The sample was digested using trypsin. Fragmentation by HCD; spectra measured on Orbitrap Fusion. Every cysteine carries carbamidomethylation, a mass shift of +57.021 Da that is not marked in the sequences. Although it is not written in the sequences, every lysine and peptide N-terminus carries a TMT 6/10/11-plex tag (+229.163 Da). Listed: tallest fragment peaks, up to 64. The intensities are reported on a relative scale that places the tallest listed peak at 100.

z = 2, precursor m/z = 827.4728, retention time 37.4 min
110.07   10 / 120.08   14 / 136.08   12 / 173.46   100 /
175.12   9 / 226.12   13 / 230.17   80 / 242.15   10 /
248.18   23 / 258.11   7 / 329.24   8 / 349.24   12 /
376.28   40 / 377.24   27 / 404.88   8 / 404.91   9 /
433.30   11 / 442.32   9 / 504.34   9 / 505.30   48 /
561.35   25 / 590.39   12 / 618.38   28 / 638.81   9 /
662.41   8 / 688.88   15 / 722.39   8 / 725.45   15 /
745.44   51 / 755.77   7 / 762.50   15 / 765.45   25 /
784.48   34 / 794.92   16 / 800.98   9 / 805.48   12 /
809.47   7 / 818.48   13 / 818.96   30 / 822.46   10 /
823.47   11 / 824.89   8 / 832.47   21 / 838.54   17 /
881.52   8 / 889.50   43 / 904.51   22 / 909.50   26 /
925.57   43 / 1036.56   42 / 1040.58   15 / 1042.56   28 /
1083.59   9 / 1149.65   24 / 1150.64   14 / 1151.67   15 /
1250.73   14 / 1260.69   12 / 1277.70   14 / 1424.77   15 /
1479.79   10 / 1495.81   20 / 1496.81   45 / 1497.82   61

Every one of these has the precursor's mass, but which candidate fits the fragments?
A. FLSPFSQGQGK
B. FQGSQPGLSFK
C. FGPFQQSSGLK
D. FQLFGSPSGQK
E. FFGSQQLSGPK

D

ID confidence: 0.99
Peak assignments: Imm-F at 120.08, tag ion at 230.17, a1 at 349.24, y1 at 376.28, b1 at 377.24, y2 at 504.34, b2 at 505.30, y3 at 561.35, a3 at 590.39, b3 at 618.38, y5 at 745.44, b4 at 765.45, parent-NH3²⁺ at 818.96, y6 at 832.47, y7 at 889.50, b6 at 909.50, y8 at 1036.56, y9 at 1149.65, y10-NH3 at 1260.69, y10 at 1277.70